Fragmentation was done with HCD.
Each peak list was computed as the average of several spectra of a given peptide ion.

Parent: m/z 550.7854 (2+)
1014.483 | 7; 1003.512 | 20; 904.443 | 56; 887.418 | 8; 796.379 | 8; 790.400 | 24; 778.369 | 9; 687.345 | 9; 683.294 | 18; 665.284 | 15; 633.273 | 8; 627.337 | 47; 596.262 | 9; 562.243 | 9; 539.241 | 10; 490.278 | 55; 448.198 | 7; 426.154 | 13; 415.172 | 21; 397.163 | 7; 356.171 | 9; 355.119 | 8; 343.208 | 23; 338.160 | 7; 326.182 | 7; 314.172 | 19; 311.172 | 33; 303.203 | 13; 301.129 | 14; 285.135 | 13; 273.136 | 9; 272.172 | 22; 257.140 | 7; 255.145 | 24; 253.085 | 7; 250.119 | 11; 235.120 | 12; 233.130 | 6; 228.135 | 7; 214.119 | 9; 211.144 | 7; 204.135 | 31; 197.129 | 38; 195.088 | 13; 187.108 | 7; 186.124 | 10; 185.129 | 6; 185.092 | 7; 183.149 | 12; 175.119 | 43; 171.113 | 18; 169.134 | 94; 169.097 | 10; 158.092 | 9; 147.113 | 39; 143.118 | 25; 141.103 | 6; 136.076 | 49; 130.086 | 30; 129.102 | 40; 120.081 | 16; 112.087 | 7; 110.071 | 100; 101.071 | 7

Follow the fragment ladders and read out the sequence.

Neutral mass 1099.556 Da (precursor m/z 550.7854, 2+).

y-ion series, C-terminus onward, starting at 19.018 (water plus a proton):
y1 175.119: +156.101 = R
y2 272.172: +97.053 = P
y3 343.208: +71.036 = A
y4 490.278: +147.070 = F
y5 627.337: +137.059 = H
y6 790.400: +163.063 = Y
y7 904.443: +114.043 = N
y8 1003.512: +99.069 = V
From: last y ion; to: whole peptide (MH+); difference: 97.05 = P

The b series goes from the N-terminus, and its starting value is a proton (1.007):
b2 197.129: +196.122 = a gap that may be P + V (this step gives no order)
b3 311.172: +114.043 = N

PVNYHFAPR matches; calculated mass 1099.556 Da.

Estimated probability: 99%
Peak identities: 110.071: imm. H; 169.134: a2; 904.443: y7; 490.278: y4; 136.076: imm. Y; 627.337: y5; 175.119: y1; 197.129: b2; 311.172: b3; 790.400: y6; 255.145: y2-NH3; 343.208: y3; 272.172: y2; 415.172: internal-NYH; 1003.512: y8; 314.172: y5^2; 120.081: imm. F; 301.129: internal-YH; 285.135: internal-HF; 186.124: internal-VN-CO; 169.097: internal-AP; 214.119: internal-VN; 562.243: internal-NYHF; 356.171: internal-HFA; 273.136: internal-YH-CO; 158.092: y1-NH3; 887.418: y7-NH3; 448.198: internal-YHF; 326.182: y3-NH3; 112.087: imm. R-NH3; 257.140: internal-HF-CO; 141.103: internal-AP-CO